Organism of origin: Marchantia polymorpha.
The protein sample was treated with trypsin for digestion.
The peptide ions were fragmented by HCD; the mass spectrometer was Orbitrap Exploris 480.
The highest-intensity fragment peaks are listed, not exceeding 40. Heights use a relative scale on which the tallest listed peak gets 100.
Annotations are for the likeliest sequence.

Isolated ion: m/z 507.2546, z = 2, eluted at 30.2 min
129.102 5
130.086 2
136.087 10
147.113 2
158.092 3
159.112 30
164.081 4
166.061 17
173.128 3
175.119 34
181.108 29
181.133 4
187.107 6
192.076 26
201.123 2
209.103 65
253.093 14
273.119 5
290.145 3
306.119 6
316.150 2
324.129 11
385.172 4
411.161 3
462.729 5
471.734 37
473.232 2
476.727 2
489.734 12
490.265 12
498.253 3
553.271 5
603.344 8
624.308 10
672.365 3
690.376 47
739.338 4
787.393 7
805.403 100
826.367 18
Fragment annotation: 175.119 [y(1)+] | 290.145 [y(2)+] | 490.265 [y(4)+] | 603.344 [y(5)+] | 690.376 [y(6)+] | 805.403 [y(7)+] | 471.734 [y(8)++] | 209.103 [b(2)+] | 324.129 [b(3)+] | 411.161 [b(4)+] | 158.092 [y(1)-NH3+] | 273.119 [y(2)-NH3+] | 473.232 [y(4)-NH3+] | 672.365 [y(6)-H2O+] | 787.393 [y(7)-H2O+] | 462.729 [y(8)-H2O++] | 306.119 [b(3)-H2O+] | 181.108 [a(2)+] | 498.253 [precursor-H2O++] | 173.128 [int SL-CO] | 201.123 [int SL] | 253.093 [int HD] | 316.150 [int DSL]
Peptide: AHDSLSIDR 99%
PTMs: none; Theoretical neutral mass: 1012.4938 Da; Mass error: +0.9 ppm; Matched intensity: 71%; Cleavages seen: 7 of 8; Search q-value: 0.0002; Cleavage: one end was not made by the enzyme